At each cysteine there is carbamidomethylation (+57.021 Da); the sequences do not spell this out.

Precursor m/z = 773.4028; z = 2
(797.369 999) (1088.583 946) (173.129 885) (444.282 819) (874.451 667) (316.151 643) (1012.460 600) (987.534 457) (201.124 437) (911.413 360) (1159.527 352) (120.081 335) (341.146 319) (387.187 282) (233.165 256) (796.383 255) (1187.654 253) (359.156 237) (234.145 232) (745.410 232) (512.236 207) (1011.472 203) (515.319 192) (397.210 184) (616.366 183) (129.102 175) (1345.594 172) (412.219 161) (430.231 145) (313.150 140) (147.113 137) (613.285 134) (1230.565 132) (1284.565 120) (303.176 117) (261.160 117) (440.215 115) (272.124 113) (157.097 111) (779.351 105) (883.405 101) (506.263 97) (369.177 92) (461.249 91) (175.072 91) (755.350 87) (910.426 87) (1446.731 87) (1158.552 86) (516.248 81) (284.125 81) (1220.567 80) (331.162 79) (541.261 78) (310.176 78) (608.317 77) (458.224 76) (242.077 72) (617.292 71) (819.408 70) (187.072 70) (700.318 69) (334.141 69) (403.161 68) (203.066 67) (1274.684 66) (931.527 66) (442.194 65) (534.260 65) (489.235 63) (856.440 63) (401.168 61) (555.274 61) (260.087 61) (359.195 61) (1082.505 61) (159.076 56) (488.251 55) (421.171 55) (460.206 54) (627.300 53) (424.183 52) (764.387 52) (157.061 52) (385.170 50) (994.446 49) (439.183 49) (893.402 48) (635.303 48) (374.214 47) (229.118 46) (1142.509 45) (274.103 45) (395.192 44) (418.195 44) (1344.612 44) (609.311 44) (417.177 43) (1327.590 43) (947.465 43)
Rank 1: VGDSVTIEETAPISK, very strong
Calculated mass: 1544.7934 Da; Mass error: -1.5 ppm; Backbone bonds with an ion: 13 of 14; From protein: Small ribosomal subunit protein uS17 (rpsQ, A0A3G8M8H5)
Matched peaks: [(147.113, "y(1)+"), (234.145, "y(2)+"), (444.282, "y(4)+"), (515.319, "y(5)+"), (616.366, "y(6)+"), (745.410, "y(7)+"), (874.451, "y(8)+"), (987.534, "y(9)+"), (1088.583, "y(10)+"), (1187.654, "y(11)+"), (1274.684, "y(12)+"), (1446.731, "y(14)+"), (157.097, "b(2)+"), (272.124, "b(3)+"), (359.156, "b(4)+"), (458.224, "b(5)+"), (856.440, "y(8)-H2O+"), (341.146, "b(4)-H2O+"), (440.215, "b(5)-H2O+"), (541.261, "b(6)-H2O+"), (129.102, "a(2)+"), (331.162, "a(4)+"), (430.231, "a(5)+"), (242.077, "int GDS-H2O"), (260.087, "int GDS")]

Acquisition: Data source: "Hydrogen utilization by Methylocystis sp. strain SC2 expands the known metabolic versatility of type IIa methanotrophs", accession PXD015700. Organism(s): Methylocystis hydrogenophila. enzyme=trypsin. Instrument | Q Exactive.